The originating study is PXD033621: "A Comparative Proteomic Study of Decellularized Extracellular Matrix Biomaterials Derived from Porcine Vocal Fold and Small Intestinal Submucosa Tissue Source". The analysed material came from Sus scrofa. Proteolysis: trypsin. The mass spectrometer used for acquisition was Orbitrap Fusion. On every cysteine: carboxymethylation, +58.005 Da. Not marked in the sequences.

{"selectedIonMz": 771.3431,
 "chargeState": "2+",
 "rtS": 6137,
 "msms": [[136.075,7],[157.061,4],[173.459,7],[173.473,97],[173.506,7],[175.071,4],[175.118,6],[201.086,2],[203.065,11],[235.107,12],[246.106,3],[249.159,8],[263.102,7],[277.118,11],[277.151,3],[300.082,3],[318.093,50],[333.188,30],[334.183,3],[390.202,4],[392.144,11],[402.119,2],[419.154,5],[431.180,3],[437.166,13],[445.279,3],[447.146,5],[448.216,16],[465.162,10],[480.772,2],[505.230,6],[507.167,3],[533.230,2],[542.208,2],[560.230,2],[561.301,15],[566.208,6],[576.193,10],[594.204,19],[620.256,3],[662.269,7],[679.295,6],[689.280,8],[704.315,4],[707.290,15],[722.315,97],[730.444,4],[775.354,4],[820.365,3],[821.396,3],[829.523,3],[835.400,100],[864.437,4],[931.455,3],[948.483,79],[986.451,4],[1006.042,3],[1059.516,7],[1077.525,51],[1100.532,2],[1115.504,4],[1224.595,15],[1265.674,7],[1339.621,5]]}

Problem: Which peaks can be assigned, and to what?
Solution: 175.118 y1, 333.188 y3, 448.216 y4, 561.301 y5, 722.315 y6, 835.400 y7, 948.483 y8, 1077.525 y9, 1224.595 y10, 1339.621 y11, 203.065 b2, 318.093 b3, 465.162 b4, 594.204 b5, 707.290 b6, 820.365 b7, 931.455 y8-17, 1059.516 y9-18, 300.082 b3-18, 576.193 b5-18, 689.280 b6-18, 175.071 a2, 437.166 a4, 566.208 a5, 679.295 a6, 235.107 int. DF-28, 263.102 int. DF, 277.118 int. FE, 390.202 int. FEL, 392.144 int. DFE, 505.230 int. DFEL

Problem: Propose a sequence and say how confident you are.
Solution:
* SDDFELLCLDGTR: high, 99%

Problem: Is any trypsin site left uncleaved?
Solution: Zero.

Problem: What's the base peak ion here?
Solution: The m/z 835.400 peak is y7, meaning the last 7 residues (LCLDGTR), charge 1+.

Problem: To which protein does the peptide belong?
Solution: Lactotransferrin (LTF, P14632), residues 581 to 593; number of other genes with the same peptide: 4.